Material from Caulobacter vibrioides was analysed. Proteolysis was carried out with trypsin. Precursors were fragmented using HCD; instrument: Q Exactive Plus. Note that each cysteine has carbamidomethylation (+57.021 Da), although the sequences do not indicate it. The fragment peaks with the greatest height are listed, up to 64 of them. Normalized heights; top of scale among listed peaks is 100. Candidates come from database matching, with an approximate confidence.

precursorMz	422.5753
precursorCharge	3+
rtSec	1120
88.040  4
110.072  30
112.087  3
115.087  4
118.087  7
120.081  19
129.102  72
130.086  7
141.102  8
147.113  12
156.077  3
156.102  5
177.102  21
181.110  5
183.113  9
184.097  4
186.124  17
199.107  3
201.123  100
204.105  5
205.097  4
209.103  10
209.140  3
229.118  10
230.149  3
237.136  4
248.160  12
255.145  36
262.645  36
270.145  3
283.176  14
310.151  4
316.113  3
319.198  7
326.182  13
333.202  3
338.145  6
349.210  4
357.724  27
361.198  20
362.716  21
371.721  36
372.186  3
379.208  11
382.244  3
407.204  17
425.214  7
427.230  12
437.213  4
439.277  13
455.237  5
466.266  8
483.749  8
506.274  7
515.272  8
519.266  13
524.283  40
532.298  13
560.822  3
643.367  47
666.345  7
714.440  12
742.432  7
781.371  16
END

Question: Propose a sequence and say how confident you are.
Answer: GFRPGKVPTAHV, probability 99%

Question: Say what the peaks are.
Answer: [(643.367, "b6"), (524.283, "y5"), (262.645, "y5(2+)"), (371.721, "b7(2+)"), (255.145, "y2"), (110.072, "H immonium"), (177.102, "a2"), (362.716, "b7-H2O(2+)"), (361.198, "b3"), (120.081, "F immonium"), (186.124, "internal-GK"), (407.204, "internal-PTAH"), (283.176, "internal-PGK"), (439.277, "internal-RPGK"), (326.182, "y3"), (714.440, "a7"), (427.230, "y4"), (209.103, "internal-AH"), (515.272, "b5"), (506.274, "y5-H2O"), (118.087, "y1"), (742.432, "b7"), (181.110, "internal-AH-CO"), (310.151, "internal-TAH"), (237.136, "y2-H2O"), (205.097, "b2"), (333.202, "a3"), (199.107, "internal-PT"), (112.087, "R-NH3 immonium"), (270.145, "internal-PTA"), (382.244, "internal-PGKV")]

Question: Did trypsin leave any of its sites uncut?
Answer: Missed cleavage count: 1; located after K6.

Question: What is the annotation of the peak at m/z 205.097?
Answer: At m/z 205.097 the ion is b2, which denotes the first 2 residues (GF), charge 1+.

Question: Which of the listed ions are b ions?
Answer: b2, b3, b5, b6 and b7.

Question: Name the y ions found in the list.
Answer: y1, y2, y3, y4 and y5.